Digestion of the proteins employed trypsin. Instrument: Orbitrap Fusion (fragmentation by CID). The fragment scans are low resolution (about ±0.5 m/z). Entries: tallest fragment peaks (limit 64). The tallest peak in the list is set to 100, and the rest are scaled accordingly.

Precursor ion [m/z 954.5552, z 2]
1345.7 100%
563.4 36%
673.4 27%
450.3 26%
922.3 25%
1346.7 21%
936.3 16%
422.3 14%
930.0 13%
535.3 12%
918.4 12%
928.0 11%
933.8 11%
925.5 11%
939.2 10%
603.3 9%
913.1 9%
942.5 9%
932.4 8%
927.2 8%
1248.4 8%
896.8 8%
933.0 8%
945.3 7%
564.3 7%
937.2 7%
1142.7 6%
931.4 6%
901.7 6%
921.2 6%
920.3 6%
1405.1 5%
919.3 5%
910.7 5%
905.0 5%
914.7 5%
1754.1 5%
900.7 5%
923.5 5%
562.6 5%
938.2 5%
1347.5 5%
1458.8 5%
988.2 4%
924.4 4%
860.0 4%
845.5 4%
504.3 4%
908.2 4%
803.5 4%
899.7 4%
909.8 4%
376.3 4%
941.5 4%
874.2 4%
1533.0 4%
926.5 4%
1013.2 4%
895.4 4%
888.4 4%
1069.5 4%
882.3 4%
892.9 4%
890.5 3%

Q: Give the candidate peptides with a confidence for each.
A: [TMT6plex]-GYIPPYNATVVQK[TMT6plex] (confidence 99%)

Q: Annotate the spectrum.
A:
1345.7  y10
563.4  b3
673.4  y10^2
450.3  b2
1346.7  y10 M+1
422.3  a2
535.3  a3
603.3  y3
564.3  b3 M+1
1458.8  y11
504.3  y2
803.5  y5
376.3  y1

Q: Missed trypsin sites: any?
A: Missed sites: 0.

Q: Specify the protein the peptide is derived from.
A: Glutamyl-tRNA(Gln) amidotransferase subunit A, mitochondrial (QRSL1, Q9H0R6), residues 95 to 107.